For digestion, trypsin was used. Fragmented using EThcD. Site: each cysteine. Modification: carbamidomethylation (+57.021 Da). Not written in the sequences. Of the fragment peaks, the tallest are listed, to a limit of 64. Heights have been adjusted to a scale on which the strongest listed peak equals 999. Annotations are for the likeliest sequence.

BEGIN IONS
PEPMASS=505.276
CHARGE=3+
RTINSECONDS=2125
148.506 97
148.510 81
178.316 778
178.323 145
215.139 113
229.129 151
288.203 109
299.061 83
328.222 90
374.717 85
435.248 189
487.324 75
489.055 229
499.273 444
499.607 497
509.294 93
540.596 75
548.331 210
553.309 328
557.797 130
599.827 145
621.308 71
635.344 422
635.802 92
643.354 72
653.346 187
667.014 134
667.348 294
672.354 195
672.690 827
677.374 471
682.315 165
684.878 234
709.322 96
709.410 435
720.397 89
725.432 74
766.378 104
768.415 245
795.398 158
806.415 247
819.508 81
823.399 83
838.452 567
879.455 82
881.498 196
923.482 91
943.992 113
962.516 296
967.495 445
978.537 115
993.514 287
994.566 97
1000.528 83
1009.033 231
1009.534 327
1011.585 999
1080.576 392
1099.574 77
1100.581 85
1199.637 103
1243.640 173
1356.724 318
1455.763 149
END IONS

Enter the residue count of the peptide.
12 amino acid residues.

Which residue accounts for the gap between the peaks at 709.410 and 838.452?
Delta = 129.042; match: glutamate (E) (residue mass 129.043).

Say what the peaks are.
y2 +LR 288.203, y7 978.537, y10²⁺ +AVH 643.354, z3 +YLR 435.248, z4 +I 548.331, z5 +E 677.374, z6 +E 806.415, z7 +R 962.516, z8 +H 1099.574, z9²⁺ +V 599.827, z10²⁺ +A 635.344, z11²⁺ +V 684.878, c5 553.309, c6 +R 709.410, c7 +E 838.452, c8 +E 967.495, c9 +I 1080.576, c10 +Y 1243.640, c11 +L 1356.724, z8+H 1100.581, precursor-H2O³⁺ 499.273, precursor-H2O³⁺ 13C 499.607

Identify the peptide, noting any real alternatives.
EVAVHREEIYLR (confidence 99%)

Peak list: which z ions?
z3, z4, z5, z6, z7, z8, z9, z10 and z11.